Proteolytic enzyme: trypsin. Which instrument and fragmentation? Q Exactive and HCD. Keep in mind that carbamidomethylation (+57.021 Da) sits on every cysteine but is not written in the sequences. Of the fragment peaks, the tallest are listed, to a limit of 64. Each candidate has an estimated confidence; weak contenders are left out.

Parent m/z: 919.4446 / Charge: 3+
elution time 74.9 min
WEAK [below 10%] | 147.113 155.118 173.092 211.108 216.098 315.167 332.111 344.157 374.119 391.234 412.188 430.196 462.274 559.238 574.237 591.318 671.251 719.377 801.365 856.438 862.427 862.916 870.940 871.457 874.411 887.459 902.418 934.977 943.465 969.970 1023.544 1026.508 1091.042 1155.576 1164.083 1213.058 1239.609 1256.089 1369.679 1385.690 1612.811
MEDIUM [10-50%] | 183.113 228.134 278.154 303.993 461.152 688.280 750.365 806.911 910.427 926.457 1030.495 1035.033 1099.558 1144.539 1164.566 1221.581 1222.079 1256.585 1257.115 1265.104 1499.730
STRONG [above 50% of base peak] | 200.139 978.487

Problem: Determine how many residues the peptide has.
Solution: The peptide is 24 residues long.

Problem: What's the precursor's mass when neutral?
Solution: M = (m/z − 1.00728) × 3 = 2755.312 Da.

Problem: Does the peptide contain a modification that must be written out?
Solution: The answer is no.

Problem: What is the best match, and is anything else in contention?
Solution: NLSDEEISQQLNQLNSSHQEAIMK
Posterior probability: 99%

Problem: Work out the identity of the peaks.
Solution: {"147.113": "y1", "278.154": "y2", "391.234": "y3", "462.274": "y4", "591.318": "y5", "719.377": "y6", "856.438": "y7", "943.465": "y8", "1030.495": "y9", "1144.539": "y10", "1385.690": "y12", "1499.730": "y13", "750.365": "y13++", "806.911": "y14++", "870.940": "y15++", "934.977": "y16++", "978.487": "y17++", "1035.033": "y18++", "1099.558": "y19++", "1164.083": "y20++", "1221.581": "y21++", "1265.104": "y22++", "228.134": "b2", "315.167": "b3", "430.196": "b4", "559.238": "b5", "688.280": "b6", "801.365": "b7", "926.457": "y8-NH3", "862.427": "y15-NH3++", "969.970": "y17-NH3++", "1026.508": "y18-NH3++", "1091.042": "y19-NH3++", "1213.058": "y21-NH3++", "1256.089": "y22-H2O++", "1256.585": "y22-NH3++", "211.108": "b2-NH3", "412.188": "b4-H2O", "671.251": "b6-NH3", "200.139": "a2", "216.098": "int SQ", "332.111": "int SDE", "344.157": "int SQQ", "374.119": "int DEE", "461.152": "int SDEE", "1222.079": "y21++ 13C"}